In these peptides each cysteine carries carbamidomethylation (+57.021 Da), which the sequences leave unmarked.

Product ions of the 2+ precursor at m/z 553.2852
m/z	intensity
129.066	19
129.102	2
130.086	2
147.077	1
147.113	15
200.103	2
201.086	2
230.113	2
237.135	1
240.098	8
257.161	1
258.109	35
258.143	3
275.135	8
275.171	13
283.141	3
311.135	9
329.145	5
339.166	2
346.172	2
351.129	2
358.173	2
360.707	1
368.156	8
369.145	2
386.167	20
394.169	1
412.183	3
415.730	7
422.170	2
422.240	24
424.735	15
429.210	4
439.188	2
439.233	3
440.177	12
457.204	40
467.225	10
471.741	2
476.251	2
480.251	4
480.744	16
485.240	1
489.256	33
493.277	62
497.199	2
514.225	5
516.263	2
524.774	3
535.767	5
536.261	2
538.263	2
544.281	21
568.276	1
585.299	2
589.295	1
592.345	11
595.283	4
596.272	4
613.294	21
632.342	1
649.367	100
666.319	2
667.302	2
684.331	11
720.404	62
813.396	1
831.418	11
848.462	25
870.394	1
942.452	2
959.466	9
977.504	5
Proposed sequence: GAEQAGVAFQK
Estimated confidence: confident
Modifications: none
Theoretical neutral mass: 1104.5564 Da
Error: -0.5 ppm
Matched intensity: 89%
Residues whose order the peaks leave open: none
Fragment matches: 129.066 b2; 129.102 y1-H2O; 130.086 y1-NH3; 147.113 y1; 200.103 int. QA; 201.086 int. AE; 230.113 a3; 240.098 b3-H2O; 257.161 y2-H2O; 258.109 b3; 258.143 y2-NH3; 275.171 y2; 311.135 int. AEQ-H2O; 329.145 int. AEQ; 358.173 a4; 360.707 y7++; 368.156 b4-H2O; 386.167 b4; 422.240 y3; 424.735 y8++; 429.210 a5; 440.177 b5-NH3; 457.204 b5; 476.251 y4-NH3; 480.251 y9-H2O++; 480.744 y9-NH3++; 489.256 y9++; 493.277 y4; 497.199 b6-NH3; 514.225 b6; 516.263 y10-NH3++; 524.774 y10++; 544.281 prec-H2O++; 585.299 a7; 592.345 y5; 595.283 b7-H2O; 596.272 b7-NH3; 613.294 b7; 632.342 y6-NH3; 649.367 y6; 666.319 b8-H2O; 667.302 b8-NH3; 684.331 b8; 720.404 y7; 813.396 b9-H2O; 848.462 y8; 959.466 b10; 977.504 y9

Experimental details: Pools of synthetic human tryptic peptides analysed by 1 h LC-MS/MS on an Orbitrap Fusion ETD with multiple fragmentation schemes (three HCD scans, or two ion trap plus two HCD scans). MS2 fragmentation method: HCD. No biological sample was used; the peptides were synthesised.